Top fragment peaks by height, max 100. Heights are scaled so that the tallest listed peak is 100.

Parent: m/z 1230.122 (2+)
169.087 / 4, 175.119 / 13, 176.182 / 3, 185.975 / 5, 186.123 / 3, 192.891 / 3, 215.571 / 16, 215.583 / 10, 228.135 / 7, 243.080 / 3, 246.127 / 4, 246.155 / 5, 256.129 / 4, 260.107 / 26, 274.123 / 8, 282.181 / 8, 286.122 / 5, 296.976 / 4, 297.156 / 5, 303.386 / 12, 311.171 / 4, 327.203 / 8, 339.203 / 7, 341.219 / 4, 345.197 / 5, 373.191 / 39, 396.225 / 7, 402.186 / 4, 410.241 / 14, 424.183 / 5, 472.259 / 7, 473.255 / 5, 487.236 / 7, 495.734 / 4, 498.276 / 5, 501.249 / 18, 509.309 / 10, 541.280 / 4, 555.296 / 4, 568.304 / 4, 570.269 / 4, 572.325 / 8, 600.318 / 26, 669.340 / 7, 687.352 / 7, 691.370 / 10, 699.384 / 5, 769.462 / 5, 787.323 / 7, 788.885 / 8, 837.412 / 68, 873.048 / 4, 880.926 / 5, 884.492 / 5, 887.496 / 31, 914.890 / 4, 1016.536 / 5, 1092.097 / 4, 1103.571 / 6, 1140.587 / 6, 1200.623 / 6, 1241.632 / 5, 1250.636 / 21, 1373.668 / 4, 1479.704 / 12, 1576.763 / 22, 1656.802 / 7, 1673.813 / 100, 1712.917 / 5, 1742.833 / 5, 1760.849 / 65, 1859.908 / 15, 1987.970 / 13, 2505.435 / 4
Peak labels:
175.119	y1
228.135	VGA internal
246.127	C[+57.0215]I-CO internal
260.107	b2
274.123	C[+57.0215]I internal
327.203	VGAV internal
341.219	IVGA internal
345.197	a3
373.191	b3
424.183	PPGGD internal
472.259	b4
572.325	a6
600.318	b6
691.370	y6
699.384	b7
788.885	y15^2
837.412	y16^2
880.926	y17^2
887.496	y8
1016.536	y9
1103.571	y10
1250.636	y11
1479.704	y14
1576.763	y15
1656.802	y16-NH3
1673.813	y16
1742.833	y17-H2O
1760.849	y17
1859.908	y18
1987.970	y20
Sequence: VC[+57.0215]IVGAVSPPGGDFSEPVTSNTLR 99%
Molecular formula: C106H171N29O36S | Explained intensity: 68% | Bonds covered: 14 of 23 | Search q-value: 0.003 | Protein match: A-type ATP synthase subunit A (atpA, Q6LYE7) | Position in protein: 384-407 | Taxon: Methanococcus maripaludis

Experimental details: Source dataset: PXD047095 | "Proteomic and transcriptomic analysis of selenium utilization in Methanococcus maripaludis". The sample comes from Methanococcus maripaludis. Digestion: trypsin. Instrument: Q Exactive; fragmentation: HCD.